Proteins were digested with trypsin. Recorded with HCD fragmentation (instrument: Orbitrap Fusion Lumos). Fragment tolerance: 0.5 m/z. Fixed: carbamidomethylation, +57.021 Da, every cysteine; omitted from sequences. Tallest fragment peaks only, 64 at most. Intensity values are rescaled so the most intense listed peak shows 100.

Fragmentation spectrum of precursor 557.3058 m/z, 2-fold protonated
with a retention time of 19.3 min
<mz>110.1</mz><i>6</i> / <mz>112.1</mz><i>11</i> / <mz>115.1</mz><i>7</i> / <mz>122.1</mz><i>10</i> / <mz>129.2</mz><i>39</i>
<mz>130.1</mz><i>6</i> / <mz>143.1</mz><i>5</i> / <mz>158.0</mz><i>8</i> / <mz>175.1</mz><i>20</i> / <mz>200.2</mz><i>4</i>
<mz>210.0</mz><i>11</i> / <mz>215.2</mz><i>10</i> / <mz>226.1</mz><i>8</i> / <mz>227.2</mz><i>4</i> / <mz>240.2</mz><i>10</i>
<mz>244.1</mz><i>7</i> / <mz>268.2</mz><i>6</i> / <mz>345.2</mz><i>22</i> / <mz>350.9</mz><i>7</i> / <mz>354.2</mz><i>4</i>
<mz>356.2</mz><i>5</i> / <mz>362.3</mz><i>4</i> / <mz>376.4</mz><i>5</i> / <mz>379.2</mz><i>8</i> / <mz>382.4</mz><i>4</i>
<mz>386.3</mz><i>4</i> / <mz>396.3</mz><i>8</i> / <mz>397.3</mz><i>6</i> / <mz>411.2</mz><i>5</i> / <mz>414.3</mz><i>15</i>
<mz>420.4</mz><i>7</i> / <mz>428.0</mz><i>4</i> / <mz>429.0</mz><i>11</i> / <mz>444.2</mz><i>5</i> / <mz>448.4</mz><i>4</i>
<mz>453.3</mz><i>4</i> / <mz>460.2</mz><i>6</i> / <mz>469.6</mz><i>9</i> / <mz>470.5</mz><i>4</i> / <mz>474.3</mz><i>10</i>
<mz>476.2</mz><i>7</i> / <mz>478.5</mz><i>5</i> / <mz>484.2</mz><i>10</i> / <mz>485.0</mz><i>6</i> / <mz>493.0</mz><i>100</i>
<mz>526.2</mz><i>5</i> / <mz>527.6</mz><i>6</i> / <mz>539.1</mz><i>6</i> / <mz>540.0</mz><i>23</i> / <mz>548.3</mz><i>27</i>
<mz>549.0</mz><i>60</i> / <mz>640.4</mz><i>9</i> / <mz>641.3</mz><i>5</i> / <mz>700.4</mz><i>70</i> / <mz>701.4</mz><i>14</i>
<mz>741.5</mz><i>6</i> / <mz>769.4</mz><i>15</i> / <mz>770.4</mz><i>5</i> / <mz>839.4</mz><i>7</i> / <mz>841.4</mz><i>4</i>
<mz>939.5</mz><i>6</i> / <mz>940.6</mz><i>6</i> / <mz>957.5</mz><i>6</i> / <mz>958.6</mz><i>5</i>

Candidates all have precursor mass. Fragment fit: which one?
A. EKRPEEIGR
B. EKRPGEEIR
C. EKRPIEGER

Which one? A, EKRPEEIGR. Matched b and y ions stand at 12 for A, 8 for B and 8 for C.

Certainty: 99%
Fragment ions:
158.0	y1-17
175.1	y1
215.2	y2-17
240.2	b2-18
345.2	y3
350.9	y6^2+
386.3	a3
396.3	b3-18
414.3	b3
429.0	y7^2+
474.3	y4
493.0	y8^2+
548.3	precursor-18^2+
640.4	b5
700.4	y6
701.4	y6 isotope
769.4	b6
770.4	b6 isotope
839.4	y7-17
939.5	b8